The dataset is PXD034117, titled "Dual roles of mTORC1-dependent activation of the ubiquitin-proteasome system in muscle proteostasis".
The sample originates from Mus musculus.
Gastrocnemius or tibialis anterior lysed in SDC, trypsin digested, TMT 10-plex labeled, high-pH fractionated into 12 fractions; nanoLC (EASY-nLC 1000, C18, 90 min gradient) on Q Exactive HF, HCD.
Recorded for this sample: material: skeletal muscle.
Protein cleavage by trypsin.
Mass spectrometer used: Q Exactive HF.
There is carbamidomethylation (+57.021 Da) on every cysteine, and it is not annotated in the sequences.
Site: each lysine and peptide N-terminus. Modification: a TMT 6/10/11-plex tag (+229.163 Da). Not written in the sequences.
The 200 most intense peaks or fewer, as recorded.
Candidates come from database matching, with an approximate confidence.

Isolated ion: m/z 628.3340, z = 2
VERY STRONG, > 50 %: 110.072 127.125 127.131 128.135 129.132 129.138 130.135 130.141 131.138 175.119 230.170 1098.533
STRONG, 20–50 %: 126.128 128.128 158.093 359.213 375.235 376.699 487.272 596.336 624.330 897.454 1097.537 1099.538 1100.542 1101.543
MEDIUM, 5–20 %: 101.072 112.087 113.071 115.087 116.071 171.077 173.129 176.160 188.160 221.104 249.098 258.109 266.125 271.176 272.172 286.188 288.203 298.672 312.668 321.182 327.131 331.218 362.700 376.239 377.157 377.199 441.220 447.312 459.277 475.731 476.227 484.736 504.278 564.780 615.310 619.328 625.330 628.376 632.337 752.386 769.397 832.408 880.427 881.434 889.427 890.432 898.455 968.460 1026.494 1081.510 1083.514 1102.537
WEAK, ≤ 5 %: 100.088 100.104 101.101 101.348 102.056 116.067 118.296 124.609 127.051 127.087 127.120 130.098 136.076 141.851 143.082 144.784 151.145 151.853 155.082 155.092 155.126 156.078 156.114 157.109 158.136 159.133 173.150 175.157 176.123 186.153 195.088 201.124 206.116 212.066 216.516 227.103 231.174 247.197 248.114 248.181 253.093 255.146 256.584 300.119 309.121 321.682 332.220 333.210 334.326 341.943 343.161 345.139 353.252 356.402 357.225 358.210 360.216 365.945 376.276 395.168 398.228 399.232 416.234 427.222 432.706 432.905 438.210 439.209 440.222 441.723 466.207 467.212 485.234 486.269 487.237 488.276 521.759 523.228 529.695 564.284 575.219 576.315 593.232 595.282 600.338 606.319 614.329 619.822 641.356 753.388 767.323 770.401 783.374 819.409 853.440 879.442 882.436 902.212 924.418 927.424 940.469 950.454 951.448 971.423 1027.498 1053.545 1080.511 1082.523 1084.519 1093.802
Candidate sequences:
1. EQHQESLR (confidence 99%)
Formula: C49[13C]4H87N16[15N]O18
Calculated mass: 1254.6520 Da
Precursor mass error: +1.2 ppm
Share of listed intensity explained: 72%
Bond coverage: 7 of 7
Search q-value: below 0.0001
Source protein: Nestin (Nes, Q6P5H2)
Species: Mus musculus
Residues whose order the peaks leave open: none
Matched peaks: 101.072 imm(Q), 102.056 imm(E), 110.072 imm(H), 112.087 imm(R-NH3), 126.128 tag reporter, 127.120 tag reporter, 127.125 tag reporter, 127.131 tag reporter, 128.128 tag reporter, 128.135 tag reporter, 129.132 tag reporter, 129.138 tag reporter, 130.135 tag reporter, 130.141 tag reporter, 131.138 tag reporter, 157.109 y1-H2O, 158.093 y1-NH3, 173.129 internal-SL-CO, 175.119 y1, 176.123 y1 M+1, 201.124 internal-SL, 230.170 cleaved tag, 231.174 cleaved tag M+1, 258.109 internal-QE, 266.125 internal-QH, 271.176 y2-NH3, 288.203 y2, 327.131 internal-QES-H2O, 331.218 a1, 332.220 a1 M+1, 345.139 internal-QES, 357.225 y3-H2O, 358.210 y3-NH3, 359.213 b1, 360.216 b1 M+1, 375.235 y3, 376.239 y3 M+1, 376.699 b4²⁺, 377.157 internal-HQE-H2O, 377.199 b4²⁺ M+1, 395.168 internal-HQE, 432.706 b5-NH3²⁺, 440.222 y7-H2O²⁺, 441.220 b5²⁺, 441.723 b5²⁺ M+1, 459.277 a2, 475.731 b6-H2O²⁺, 476.227 b6-NH3²⁺, 484.736 b6²⁺, 485.234 b6²⁺ M+1, 486.269 y4-H2O, 487.272 b2, 488.276 b2 M+1, 504.278 y4, 523.228 internal-QHQE, 596.336 a3, 606.319 b3-H2O, 614.329 y5-H2O, 615.310 y5-NH3, 619.328 parent-H2O²⁺, 619.822 parent-NH3²⁺, 624.330 b3, 625.330 b3 M+1, 632.337 y5, 752.386 b4, 753.388 b4 M+1, 769.397 y6, 770.401 y6 M+1, 853.440 a5, 879.442 y7-H2O, 880.427 y7-NH3, 881.434 b5, 882.436 b5 M+1, 897.454 y7, 898.455 y7 M+1, 940.469 a6, 950.454 b6-H2O, 968.460 b6